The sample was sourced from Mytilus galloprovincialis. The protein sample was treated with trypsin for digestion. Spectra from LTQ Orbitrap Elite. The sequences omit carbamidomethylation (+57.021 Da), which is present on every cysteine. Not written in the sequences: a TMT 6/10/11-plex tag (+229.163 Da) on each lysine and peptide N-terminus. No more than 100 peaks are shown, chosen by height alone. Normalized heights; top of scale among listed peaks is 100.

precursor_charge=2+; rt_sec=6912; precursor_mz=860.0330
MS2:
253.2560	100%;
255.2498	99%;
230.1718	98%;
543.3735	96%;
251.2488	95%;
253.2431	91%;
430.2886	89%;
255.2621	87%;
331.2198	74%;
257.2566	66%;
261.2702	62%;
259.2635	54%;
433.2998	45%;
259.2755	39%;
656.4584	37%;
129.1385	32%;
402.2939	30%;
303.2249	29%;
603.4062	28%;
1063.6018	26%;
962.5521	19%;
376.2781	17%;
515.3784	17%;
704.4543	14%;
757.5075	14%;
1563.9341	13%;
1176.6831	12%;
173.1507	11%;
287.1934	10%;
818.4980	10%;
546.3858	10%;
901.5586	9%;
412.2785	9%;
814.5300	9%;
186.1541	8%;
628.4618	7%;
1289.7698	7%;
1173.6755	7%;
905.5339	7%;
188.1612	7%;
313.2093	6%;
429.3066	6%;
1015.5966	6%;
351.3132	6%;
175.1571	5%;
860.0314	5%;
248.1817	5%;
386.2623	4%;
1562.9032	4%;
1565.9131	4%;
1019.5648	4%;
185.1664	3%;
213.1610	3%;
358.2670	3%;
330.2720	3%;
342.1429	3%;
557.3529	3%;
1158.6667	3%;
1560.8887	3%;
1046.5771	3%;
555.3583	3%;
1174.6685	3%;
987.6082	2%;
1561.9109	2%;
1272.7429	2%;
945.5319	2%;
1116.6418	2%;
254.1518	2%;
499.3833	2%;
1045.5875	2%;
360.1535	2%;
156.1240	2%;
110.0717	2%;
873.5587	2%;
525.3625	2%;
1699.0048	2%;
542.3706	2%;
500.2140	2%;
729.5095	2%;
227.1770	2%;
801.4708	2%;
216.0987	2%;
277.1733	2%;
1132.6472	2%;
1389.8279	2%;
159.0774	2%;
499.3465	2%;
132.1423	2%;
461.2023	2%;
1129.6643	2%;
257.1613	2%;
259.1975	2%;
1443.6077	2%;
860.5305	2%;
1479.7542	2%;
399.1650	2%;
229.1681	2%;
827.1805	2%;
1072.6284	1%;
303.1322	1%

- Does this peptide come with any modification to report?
  Nope.

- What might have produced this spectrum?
  #1 TVLITGSNTGIGK	very high

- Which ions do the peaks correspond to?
  129.14 tag reporter, 230.17 cleaved tag, 303.13 int SNT, 303.22 a1+, 331.22 b1+, 358.27 y1-H2O+, 360.15 int TGSN, 376.28 y1+, 402.29 a2+, 412.28 b2-H2O+, 430.29 b2+, 433.30 y2+, 515.38 a3+, 525.36 b3-H2O+, 543.37 b3+, 546.39 y3+, 603.41 y4+, 628.46 a4+, 656.46 b4+, 704.45 y5+, 729.51 a5+, 757.51 b5+, 801.47 y6-NH3+, 814.53 b6+, 818.50 y6+, 860.03 precursor++, 860.53 precursor++ isotope, 901.56 b7+, 905.53 y7+, 945.53 y8-NH3+, 962.55 y8+, 987.61 a8+, 1015.60 b8+, 1045.59 y9-H2O+, 1046.58 y9-NH3+, 1063.60 y9+, 1158.67 y10-H2O+, 1173.68 b10+, 1176.68 y10+, 1272.74 y11-NH3+, 1289.77 y11+

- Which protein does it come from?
  Uncharacterized protein (MGAL_10B083027, A0A8B6GMW0), residues 40 to 52.

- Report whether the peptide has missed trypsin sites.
  Missed cleavages: none.

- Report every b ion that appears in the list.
  b1, b2, b3, b4, b5, b6, b7, b8 and b10.